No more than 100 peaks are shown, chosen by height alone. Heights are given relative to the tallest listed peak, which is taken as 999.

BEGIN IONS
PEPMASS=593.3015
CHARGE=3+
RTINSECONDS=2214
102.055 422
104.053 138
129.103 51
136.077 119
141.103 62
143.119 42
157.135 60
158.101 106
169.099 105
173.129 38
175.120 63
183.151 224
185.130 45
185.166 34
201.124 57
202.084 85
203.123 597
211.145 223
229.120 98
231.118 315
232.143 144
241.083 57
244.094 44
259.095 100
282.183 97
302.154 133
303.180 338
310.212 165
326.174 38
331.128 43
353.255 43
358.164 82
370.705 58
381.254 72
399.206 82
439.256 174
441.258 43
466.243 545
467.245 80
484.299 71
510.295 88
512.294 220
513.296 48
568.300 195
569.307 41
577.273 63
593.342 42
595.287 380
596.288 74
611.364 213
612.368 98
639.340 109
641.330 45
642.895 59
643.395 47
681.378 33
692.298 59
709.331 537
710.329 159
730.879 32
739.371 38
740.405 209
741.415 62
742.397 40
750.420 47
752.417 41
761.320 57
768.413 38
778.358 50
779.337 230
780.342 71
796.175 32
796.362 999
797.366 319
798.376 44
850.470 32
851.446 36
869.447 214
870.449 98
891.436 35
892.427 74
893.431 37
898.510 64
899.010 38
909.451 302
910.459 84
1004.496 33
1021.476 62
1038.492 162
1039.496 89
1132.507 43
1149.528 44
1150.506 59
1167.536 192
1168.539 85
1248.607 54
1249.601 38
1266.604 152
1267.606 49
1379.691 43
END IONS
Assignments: 175.12: y1 +R, 232.14: y2 +G, 303.18: y3 +A, 466.24: y4 +Y, 595.29: y5 +E, 709.33: y6 +N, 796.36: y7 +S, 909.45: y8 +L, 1038.49: y9 +E, 1167.54: y10 +E, 1266.60: y11 +V, 1379.69: y12 +I, 231.12: b2 +MV, 302.15: b3 +A, 399.21: b4 +P, 512.29: b5 +I, 611.36: b6 +V, 740.41: b7 +E, 869.45: b8 +E, 577.27: y5-H2O, 692.30: y6-NH3, 778.36: y7-H2O, 779.34: y7-NH3, 891.44: y8-H2O, 892.43: y8-NH3, 1021.48: y9-NH3, 1149.53: y10-H2O, 1150.51: y10-NH3, 1248.61: y11-H2O, 851.45: b8-H2O, 203.12: a2, 484.30: a5, 141.10: int AP-CO, 169.10: int AP, 173.13: int LS-CO, 183.15: int PI-CO, 201.12: int LS, 202.08: int SN, 211.15: int PI, 229.12: int VE, 241.08: int EE-H2O, 244.09: int NE, 259.10: int EE, 282.18: int API, 310.21: int PIV, 331.13: int SNE, 358.16: int VEE, 381.25: int VAPI, 439.26: int PIVE, 568.30: int PIVEE, 102.06: E immonium, 104.05: M immonium, 136.08: Y immonium, 467.25: y4 isotope, 513.30: b5 isotope, 569.31: int PIVEE isotope, 596.29: y5 isotope, 612.37: b6 isotope, 710.33: y6 isotope, 780.34: y7-NH3 isotope, 797.37: y7 isotope, 798.38: y7 2nd isotope, 870.45: b8 isotope, 893.43: y8-NH3 isotope, 910.46: y8 isotope, 1039.50: y9 isotope, 1168.54: y10 isotope, 1249.60: y11-H2O isotope, 1267.61: y11 isotope
Top candidate: MVAPIVEELSNEYAGR [99%]
PTMs: none
Monoisotopic mass: 1776.8716 Da
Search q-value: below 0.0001
Order taken from the database: M1-V2

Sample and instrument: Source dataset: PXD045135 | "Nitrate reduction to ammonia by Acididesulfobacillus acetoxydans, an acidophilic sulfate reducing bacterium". Organism of origin: Acididesulfobacillus acetoxydans. Conditions of this sample: strain: DSM 29876; material: cells; medium: anoxic basal medium with glycerol and yeast extract; time: mid-exponential phase; treatment: nitrate as electron acceptor (20 mM nitrate). The enzyme used for digestion was trypsin. These are HCD spectra acquired on Orbitrap Exploris 480.